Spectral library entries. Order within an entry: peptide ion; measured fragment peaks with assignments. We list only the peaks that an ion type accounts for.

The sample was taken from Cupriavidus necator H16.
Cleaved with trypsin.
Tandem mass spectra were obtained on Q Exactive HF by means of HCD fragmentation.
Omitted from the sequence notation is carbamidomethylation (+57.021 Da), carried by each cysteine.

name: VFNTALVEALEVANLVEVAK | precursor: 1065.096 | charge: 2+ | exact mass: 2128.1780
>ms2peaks
pic 147.113 / 11 "y1"
pic 216.098 / 19 "internal NT"
pic 218.150 / 19 "y2"
pic 219.149 / 14 "a2"
pic 247.144 / 15 "b2"
pic 262.119 / 11 "internal FN"
pic 286.176 / 10 "internal TAL"
pic 287.135 / 14 "internal NTA"
pic 300.155 / 10 "internal VEA"
pic 317.218 / 15 "y3"
pic 345.156 / 14 "internal FNT-H2O"
pic 361.187 / 12 "b3"
pic 363.166 / 11 "internal FNT"
pic 400.219 / 15 "internal NTAL"
pic 434.204 / 15 "internal FNTA"
pic 444.224 / 11 "b4-H2O"
pic 446.261 / 33 "y4"
pic 462.235 / 10 "b4"
pic 515.261 / 25 "b5-H2O"
pic 533.272 / 32 "b5"
pic 545.330 / 17 "y5"
pic 628.345 / 26 "b6-H2O"
pic 629.330 / 35 "b6-NH3"
pic 646.356 / 34 "b6"
pic 658.414 / 11 "y6"
pic 727.418 / 10 "b7-H2O"
pic 728.401 / 25 "b7-NH3"
pic 745.432 / 10 "b7"
pic 772.457 / 32 "y7"
pic 843.495 / 47 "y8"
pic 857.443 / 10 "b8-NH3"
pic 942.565 / 37 "y9"
pic 1071.605 / 59 "y10"
pic 1184.691 / 50 "y11"
pic 1255.729 / 59 "y12"
pic 1366.757 / 10 "y13-H2O"
pic 1384.771 / 100 "y13"
pic 1483.838 / 79 "y14"
pic 1596.923 / 47 "y15"
pic 1667.965 / 13 "y16"
$$$$
Probability: 0.99

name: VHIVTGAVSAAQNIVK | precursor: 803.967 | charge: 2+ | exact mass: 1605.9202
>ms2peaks
pic 129.102 / 3 "y1-H2O"
pic 147.113 / 4 "y1"
pic 200.103 / 2 "internal AQ"
pic 209.140 / 9 "a2"
pic 223.155 / 3 "internal HI-CO"
pic 228.134 / 2 "internal NI"
pic 230.114 / 3 "internal TGA"
pic 237.135 / 100 "b2"
pic 246.181 / 4 "y2"
pic 251.150 / 6 "internal HI"
pic 329.182 / 2 "internal VTGA"
pic 332.208 / 3 "b3-H2O"
pic 350.219 / 79 "b3"
pic 356.193 / 1 "internal QNI"
pic 359.266 / 2 "y3"
pic 421.292 / 4 "a4"
pic 449.287 / 17 "b4"
pic 451.266 / 2 "internal HIVT"
pic 459.267 / 2 "b10-H2O(2+)"
pic 473.308 / 5 "y4"
pic 532.324 / 6 "b5-H2O"
pic 550.336 / 6 "b5"
pic 589.345 / 2 "b6-H2O"
pic 601.367 / 5 "y5"
pic 607.355 / 3 "b6"
pic 624.836 / 2 "b13(2+)"
pic 650.400 / 2 "a7"
pic 672.405 / 6 "y6"
pic 678.393 / 10 "b7"
pic 681.382 / 2 "b14(2+)"
pic 743.440 / 5 "y7"
pic 754.434 / 11 "y15(2+)"
pic 777.462 / 7 "b8"
pic 794.962 / 2 "p-H2O(2+)"
pic 830.474 / 17 "y8"
pic 864.489 / 2 "b9"
pic 929.542 / 11 "y9"
pic 935.533 / 2 "b10"
pic 1000.578 / 7 "y10"
pic 1006.570 / 3 "b11"
pic 1057.600 / 28 "y11"
pic 1134.630 / 2 "b12"
pic 1141.626 / 2 "y12-NH3"
pic 1158.649 / 41 "y12"
pic 1240.697 / 2 "y13-NH3"
pic 1248.671 / 2 "b13"
pic 1257.717 / 46 "y13"
pic 1361.751 / 2 "b14"
pic 1370.802 / 35 "y14"
$$$$
Probability: 0.99

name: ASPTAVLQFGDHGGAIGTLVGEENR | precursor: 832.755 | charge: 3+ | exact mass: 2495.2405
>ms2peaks
pic 175.119 / 9 "y1"
pic 181.097 / 18 "internal PT-H2O"
pic 199.108 / 30 "internal PT"
pic 252.134 / 27 "internal PTA-H2O"
pic 270.145 / 31 "internal PTA"
pic 270.181 / 25 "internal LVG"
pic 289.162 / 15 "y2"
pic 339.166 / 10 "b4-H2O"
pic 341.219 / 20 "internal VLQ"
pic 357.175 / 9 "b4"
pic 369.213 / 32 "internal PTAV"
pic 410.203 / 19 "b5-H2O"
pic 418.205 / 11 "y3"
pic 428.215 / 14 "b5"
pic 482.297 / 10 "internal PTAVL"
pic 509.273 / 8 "b6-H2O"
pic 527.283 / 17 "b6"
pic 547.247 / 8 "y4"
pic 604.269 / 81 "y5"
pic 610.357 / 8 "internal PTAVLQ"
pic 703.337 / 63 "y6"
pic 752.882 / 12 "b16-H2O(2+)"
pic 761.887 / 7 "b16(2+)"
pic 780.065 / 23 "y23(3+)"
pic 791.384 / 18 "y16(2+)"
pic 816.422 / 24 "y7"
pic 864.919 / 38 "y17(2+)"
pic 917.471 / 19 "y8"
pic 919.943 / 16 "y18-H2O(2+)"
pic 920.439 / 42 "y18-NH3(2+)"
pic 928.948 / 24 "y18(2+)"
pic 974.491 / 91 "y9"
pic 985.491 / 100 "y19(2+)"
pic 1026.020 / 10 "y20-H2O(2+)"
pic 1035.025 / 61 "y20(2+)"
pic 1061.535 / 10 "y21-H2O(2+)"
pic 1070.544 / 68 "y21(2+)"
pic 1087.574 / 26 "y10"
pic 1112.062 / 8 "y22-H2O(2+)"
pic 1121.068 / 36 "y22(2+)"
pic 1158.613 / 10 "y11"
pic 1169.595 / 23 "y23(2+)"
pic 1215.637 / 15 "y12"
pic 1272.655 / 35 "y13"
pic 1581.768 / 10 "y16"
pic 1728.834 / 8 "y17"
$$$$
Probability: 0.99

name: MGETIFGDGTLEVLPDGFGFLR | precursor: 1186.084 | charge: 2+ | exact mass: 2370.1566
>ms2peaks
pic 175.119 / 7 "y1"
pic 189.069 / 4 "b2"
pic 215.139 / 5 "internal TI"
pic 231.097 / 3 "internal ET"
pic 243.134 / 5 "internal LE"
pic 270.108 / 7 "internal PDG"
pic 288.119 / 7 "internal GET"
pic 288.202 / 3 "y2"
pic 318.112 / 13 "b3"
pic 383.192 / 7 "internal LPDG"
pic 401.149 / 21 "b4-H2O"
pic 419.159 / 15 "b4"
pic 492.293 / 8 "y4"
pic 504.248 / 12 "a5"
pic 514.233 / 14 "b5-H2O"
pic 532.243 / 7 "b5"
pic 651.318 / 3 "a6"
pic 661.300 / 6 "b6-H2O"
pic 679.308 / 3 "b6"
pic 696.382 / 48 "y6"
pic 811.410 / 4 "y7"
pic 851.361 / 5 "b8"
pic 908.463 / 100 "y8"
pic 991.416 / 5 "b10-H2O"
pic 1021.547 / 47 "y9"
pic 1104.499 / 4 "b11-H2O"
pic 1120.615 / 24 "y10"
pic 1233.538 / 5 "b12-H2O"
pic 1249.658 / 26 "y11"
pic 1332.615 / 3 "b13-H2O"
pic 1362.743 / 21 "y12"
pic 1463.794 / 8 "y13"
pic 1520.811 / 26 "y14"
pic 1635.839 / 12 "y15"
pic 1674.852 / 3 "y16-H2O"
pic 1675.859 / 4 "y16-H2O 13C"
pic 1692.860 / 44 "y16"
pic 1821.927 / 5 "y17-H2O"
pic 1839.929 / 44 "y17"
pic 1953.020 / 4 "y18"
pic 1954.019 / 5 "y18 13C"
$$$$
Probability: 0.99

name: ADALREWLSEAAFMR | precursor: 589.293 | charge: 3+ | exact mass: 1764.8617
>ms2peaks
pic 158.093 / 14 "y1-NH3"
pic 159.077 / 19 "a2"
pic 159.092 / 36 "imm W"
pic 175.119 / 47 "y1"
pic 187.072 / 25 "b2"
pic 258.109 / 14 "b3"
pic 306.159 / 17 "y2"
pic 453.228 / 32 "y3"
pic 524.265 / 51 "y4"
pic 595.303 / 82 "y5"
pic 656.340 / 22 "b6"
pic 706.332 / 18 "y6-H2O"
pic 724.345 / 37 "y6"
pic 790.406 / 37 "y13(2+)"
pic 811.377 / 100 "y7"
pic 842.415 / 55 "b7"
pic 927.503 / 13 "a8"
pic 955.500 / 29 "b8"
$$$$
Probability: 0.99

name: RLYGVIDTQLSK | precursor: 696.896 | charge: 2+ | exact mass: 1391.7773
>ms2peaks
pic 101.071 / 17 "imm Q"
pic 129.102 / 44 "y1-H2O"
pic 130.086 / 20 "y1-NH3"
pic 136.076 / 26 "imm Y"
pic 147.113 / 51 "y1"
pic 199.072 / 7 "internal DT-H2O"
pic 201.123 / 5 "internal LS"
pic 216.135 / 20 "y2-H2O"
pic 217.082 / 5 "internal DT"
pic 229.118 / 7 "internal ID"
pic 230.114 / 13 "internal TQ"
pic 234.145 / 100 "y2"
pic 329.218 / 5 "y3-H2O"
pic 345.141 / 5 "internal DTQ"
pic 347.229 / 41 "y3"
pic 450.751 / 15 "b8-H2O(2+)"
pic 458.224 / 4 "internal IDTQ"
pic 458.262 / 5 "y4-NH3"
pic 459.757 / 14 "b8(2+)"
pic 475.288 / 5 "y4"
pic 514.781 / 9 "b9-H2O(2+)"
pic 523.785 / 4 "b9(2+)"
pic 576.336 / 48 "y5"
pic 580.328 / 7 "b10(2+)"
pic 589.346 / 37 "b5"
pic 674.435 / 8 "a6"
pic 687.891 / 29 "p-H2O(2+)"
pic 688.387 / 41 "p-NH3(2+)"
pic 691.363 / 9 "y6"
pic 702.430 / 31 "b6"
pic 800.433 / 6 "b7-NH3"
pic 804.447 / 6 "y7"
pic 817.457 / 98 "b7"
pic 900.498 / 6 "b8-H2O"
pic 918.506 / 25 "b8"
pic 1018.569 / 13 "a9"
pic 1029.542 / 4 "b9-NH3"
pic 1046.564 / 78 "b9"
pic 1131.652 / 33 "a10"
pic 1159.648 / 43 "b10"
pic 1218.684 / 8 "y11-H2O"
pic 1228.670 / 4 "b11-H2O"
pic 1229.663 / 5 "b11-NH3"
pic 1246.682 / 23 "b11"
$$$$
Probability: 0.99